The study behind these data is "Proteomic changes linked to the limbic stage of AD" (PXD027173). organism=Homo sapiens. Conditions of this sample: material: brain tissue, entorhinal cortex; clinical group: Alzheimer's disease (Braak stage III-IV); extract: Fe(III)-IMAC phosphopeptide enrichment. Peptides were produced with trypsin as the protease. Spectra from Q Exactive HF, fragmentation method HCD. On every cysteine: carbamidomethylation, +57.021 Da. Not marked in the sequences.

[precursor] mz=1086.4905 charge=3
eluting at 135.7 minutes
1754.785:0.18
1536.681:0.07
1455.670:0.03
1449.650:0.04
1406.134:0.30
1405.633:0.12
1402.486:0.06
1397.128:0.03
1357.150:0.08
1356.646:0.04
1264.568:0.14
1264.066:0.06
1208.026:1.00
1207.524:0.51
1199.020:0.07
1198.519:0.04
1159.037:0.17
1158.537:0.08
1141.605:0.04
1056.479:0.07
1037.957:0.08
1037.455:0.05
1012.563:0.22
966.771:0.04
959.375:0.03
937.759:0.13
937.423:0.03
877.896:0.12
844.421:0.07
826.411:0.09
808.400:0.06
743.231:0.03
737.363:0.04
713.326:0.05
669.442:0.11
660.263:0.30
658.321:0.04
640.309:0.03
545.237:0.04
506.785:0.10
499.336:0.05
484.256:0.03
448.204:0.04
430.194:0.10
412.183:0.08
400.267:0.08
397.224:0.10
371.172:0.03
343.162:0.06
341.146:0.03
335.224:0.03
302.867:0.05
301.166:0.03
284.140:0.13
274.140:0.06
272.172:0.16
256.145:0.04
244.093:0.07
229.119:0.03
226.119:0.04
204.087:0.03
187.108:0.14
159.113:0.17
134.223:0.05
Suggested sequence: SVSSSPWLPQDGFDPSDY[Phospho]AEPMDAVVKPR (85%); SVSSSPWLPQDGFDPS[Phospho]DYAEPMDAVVKPR (15%)
Mods: phosphorylation on Y18
Elemental formula: C141H210N35O50PS
Calculated mass: 3256.4424 Da
Error: +2.2 ppm
Cleavages seen: 14 of 28
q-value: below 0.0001
Protein: Rho GTPase-activating protein 35 (ARHGAP35, Q9NRY4)
Position in protein: 1070-1098
Protein's organism: Homo sapiens
Order taken from the database: S1-V2, P6-W7, P9-D11, G12-D14, P15-D17, Y18-A19, P21-D23, A24-V25, P28-R29
Annotation (first sequence): 1208.03 (y21(2+)+i) | 1207.52 (y21(2+)) | 660.26 (internal PQDGFD) | 1406.13 (y24(2+)+i) | 1012.56 (y9) | 1754.79 (y15) | 159.11 (a2) | 272.17 (y2) | 187.11 (b2) | 1264.57 (y22(2+)+i) | 284.14 (internal PW) | 1405.63 (y24(2+)) | 877.90 (y15(2+)) | 669.44 (y6) | 397.22 (internal PWL) | 430.19 (b5-H2O) | 506.79 (y9(2+)) | 826.41 (b8-H2O) | 1037.96 (y18(2+)+i) | 400.27 (y3) | 1199.02 (y21-NH3(2+)) | 844.42 (b8) | 244.09 (internal QD) | 274.14 (b3) | 1264.07 (y22(2+)) | 343.16 (b4-H2O) | 1037.46 (y18(2+)) | 499.34 (y4) | 713.33 (b7-H2O) | 737.36 (internal PWLPQD) | 1198.52 (y21-H2O(2+)) | 545.24 (internal PQDGF) | 256.15 (internal PW-CO) | 448.20 (b5) | 226.12 (internal PQ) | 1141.61 (y10) | 341.15 (internal PQD) | 484.26 (internal SPWL) | 743.23 (internal PSDY[Phospho]AE) | 1397.13 (y24-NH3(2+)) | 335.22 (y6(2+)) | 1455.67 (y12) | 371.17 (internal SPW)